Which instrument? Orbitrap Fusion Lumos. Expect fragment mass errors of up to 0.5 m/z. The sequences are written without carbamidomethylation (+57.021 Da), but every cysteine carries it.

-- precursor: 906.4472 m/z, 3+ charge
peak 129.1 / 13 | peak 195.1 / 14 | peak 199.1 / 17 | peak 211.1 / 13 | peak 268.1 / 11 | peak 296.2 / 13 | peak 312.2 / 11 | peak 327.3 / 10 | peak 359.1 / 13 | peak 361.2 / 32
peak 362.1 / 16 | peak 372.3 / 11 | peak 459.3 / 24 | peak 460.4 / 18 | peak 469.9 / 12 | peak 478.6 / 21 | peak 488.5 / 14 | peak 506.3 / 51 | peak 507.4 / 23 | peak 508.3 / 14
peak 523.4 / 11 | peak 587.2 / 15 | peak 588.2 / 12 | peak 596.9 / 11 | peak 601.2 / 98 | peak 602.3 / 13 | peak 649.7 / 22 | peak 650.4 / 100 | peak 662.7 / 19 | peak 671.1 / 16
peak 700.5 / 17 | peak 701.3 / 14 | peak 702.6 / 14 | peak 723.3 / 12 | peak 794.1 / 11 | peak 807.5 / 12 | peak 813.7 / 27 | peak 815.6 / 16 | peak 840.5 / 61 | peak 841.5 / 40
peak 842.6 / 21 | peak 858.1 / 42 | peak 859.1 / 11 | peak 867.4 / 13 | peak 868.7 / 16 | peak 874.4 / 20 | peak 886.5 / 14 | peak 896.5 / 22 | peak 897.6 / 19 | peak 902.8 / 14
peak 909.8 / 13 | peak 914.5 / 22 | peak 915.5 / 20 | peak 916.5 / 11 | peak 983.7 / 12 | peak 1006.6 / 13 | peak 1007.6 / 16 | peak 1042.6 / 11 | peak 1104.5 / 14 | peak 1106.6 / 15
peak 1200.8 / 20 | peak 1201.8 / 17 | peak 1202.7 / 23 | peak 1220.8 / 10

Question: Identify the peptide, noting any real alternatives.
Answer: CPTEVLLTPPTPLPPPS(+79.97)PPPTASDR (fairly confident)

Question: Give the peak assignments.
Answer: 372.3: y7++; 601.2: y12-H3PO4++ or y11++; 700.5: b6; 807.5: b15++; 840.5: y8; 841.5: y8 isotope; 896.5: b8-H2O; 902.8: y17++; 914.5: b8; 1006.6: y10-H3PO4; 1007.6: y9; 1104.5: y10